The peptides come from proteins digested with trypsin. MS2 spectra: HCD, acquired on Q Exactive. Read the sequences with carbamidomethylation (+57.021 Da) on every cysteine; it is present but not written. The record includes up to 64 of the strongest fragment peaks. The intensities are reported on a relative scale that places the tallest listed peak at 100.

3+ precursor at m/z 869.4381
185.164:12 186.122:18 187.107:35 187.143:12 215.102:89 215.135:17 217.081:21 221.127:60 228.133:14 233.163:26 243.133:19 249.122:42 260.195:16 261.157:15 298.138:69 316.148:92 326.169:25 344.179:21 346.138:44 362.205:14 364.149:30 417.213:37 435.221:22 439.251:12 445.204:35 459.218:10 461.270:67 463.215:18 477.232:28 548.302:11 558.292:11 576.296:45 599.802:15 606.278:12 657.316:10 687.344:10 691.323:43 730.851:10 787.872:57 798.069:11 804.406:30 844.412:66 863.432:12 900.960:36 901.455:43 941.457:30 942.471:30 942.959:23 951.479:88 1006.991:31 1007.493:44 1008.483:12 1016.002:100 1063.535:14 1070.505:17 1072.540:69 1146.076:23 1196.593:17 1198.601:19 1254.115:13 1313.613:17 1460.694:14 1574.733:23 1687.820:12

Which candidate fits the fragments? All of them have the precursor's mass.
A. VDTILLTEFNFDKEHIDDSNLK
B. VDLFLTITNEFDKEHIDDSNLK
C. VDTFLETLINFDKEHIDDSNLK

Select C (VDTFLETLINFDKEHIDDSNLK).

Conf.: 99%
Peak annotations: {"y2": 260.195, "y4": 461.270, "y6": 691.323, "y7": 804.406, "y8": 941.457, "y9": 1070.505, "y10": 1198.601, "y10^2+": 599.802, "y11^2+": 657.316, "y12": 1460.694, "y12^2+": 730.851, "y13": 1574.733, "y13^2+": 787.872, "y14": 1687.820, "y14^2+": 844.412, "y15^2+": 900.960, "y16^2+": 951.479, "y18^2+": 1072.540, "y19^2+": 1146.076, "y20^2+": 1196.593, "y20^3+": 798.069, "y21^2+": 1254.115, "b2": 215.102, "b3": 316.148, "b4": 463.215, "b5": 576.296, "b17^2+": 1016.002, "y16-H2O^2+": 942.471, "y16-NH3^2+": 942.959, "y18-H2O^2+": 1063.535, "b3-H2O": 298.138, "b4-H2O": 445.204, "b5-H2O": 558.292, "b8-H2O": 901.455, "b17-H2O^2+": 1006.991, "b17-NH3^2+": 1007.493, "a2": 187.107, "a4": 435.221, "a5": 548.302, "prec-H2O^3+": 863.432, "internal DT": 217.081, "internal TF-CO": 221.127, "internal IN": 228.133, "internal FL-CO": 233.163, "internal LE": 243.133, "internal TF": 249.122, "internal FL": 261.157, "internal LET-H2O": 326.169, "internal LET": 344.179, "internal DTF-H2O": 346.138, "internal TFL": 362.205, "internal DTF": 364.149, "internal DTFL": 477.232}